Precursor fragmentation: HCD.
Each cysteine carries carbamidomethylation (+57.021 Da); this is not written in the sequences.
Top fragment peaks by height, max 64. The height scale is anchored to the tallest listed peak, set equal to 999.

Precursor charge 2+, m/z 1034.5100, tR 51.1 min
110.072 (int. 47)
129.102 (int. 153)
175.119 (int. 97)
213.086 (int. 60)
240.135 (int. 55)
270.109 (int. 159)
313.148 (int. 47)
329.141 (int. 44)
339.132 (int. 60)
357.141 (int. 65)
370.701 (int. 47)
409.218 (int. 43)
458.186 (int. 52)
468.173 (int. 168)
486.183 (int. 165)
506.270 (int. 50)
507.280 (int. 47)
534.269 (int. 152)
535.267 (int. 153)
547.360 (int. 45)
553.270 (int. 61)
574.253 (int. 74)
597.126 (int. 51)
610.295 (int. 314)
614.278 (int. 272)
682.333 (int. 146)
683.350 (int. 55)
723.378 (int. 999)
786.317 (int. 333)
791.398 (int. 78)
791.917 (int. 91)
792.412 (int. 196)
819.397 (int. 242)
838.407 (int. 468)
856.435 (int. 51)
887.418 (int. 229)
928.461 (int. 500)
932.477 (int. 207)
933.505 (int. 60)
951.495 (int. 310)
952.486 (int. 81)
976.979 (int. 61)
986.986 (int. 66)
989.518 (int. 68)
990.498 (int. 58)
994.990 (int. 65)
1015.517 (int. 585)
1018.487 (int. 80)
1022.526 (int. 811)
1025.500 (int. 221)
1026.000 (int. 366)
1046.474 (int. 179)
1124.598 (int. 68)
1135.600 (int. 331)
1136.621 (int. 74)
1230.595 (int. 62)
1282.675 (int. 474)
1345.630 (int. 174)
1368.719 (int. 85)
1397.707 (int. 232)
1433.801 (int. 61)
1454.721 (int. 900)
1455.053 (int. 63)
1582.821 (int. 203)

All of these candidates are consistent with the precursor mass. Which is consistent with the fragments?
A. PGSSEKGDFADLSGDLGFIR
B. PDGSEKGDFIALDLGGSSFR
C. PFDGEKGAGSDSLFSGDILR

B
Matched b and y ion counts: 3 for A, 25 for B and 1 for C.

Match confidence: 90%
Ions assigned: 175.119 y1; 213.086 b2; 270.109 b3; 339.132 b4-18; 357.141 b4; 409.218 y3; 458.186 a5; 468.173 b5-18; 486.183 b5; 535.267 y5-18; 553.270 y5; 610.295 y6; 614.278 b6; 723.378 y7; 786.317 b8; 791.917 y15^2; 838.407 y8; 856.435 y16^2; 928.461 y18^2; 951.495 y9; 976.979 y19-18^2; 1018.487 a10; 1022.526 y10; 1025.500 p-18^2; 1026.000 p-17^2; 1046.474 b10; 1135.600 y11; 1230.595 b12; 1282.675 y12; 1345.630 b13; 1397.707 y13; 1454.721 y14; 1582.821 y15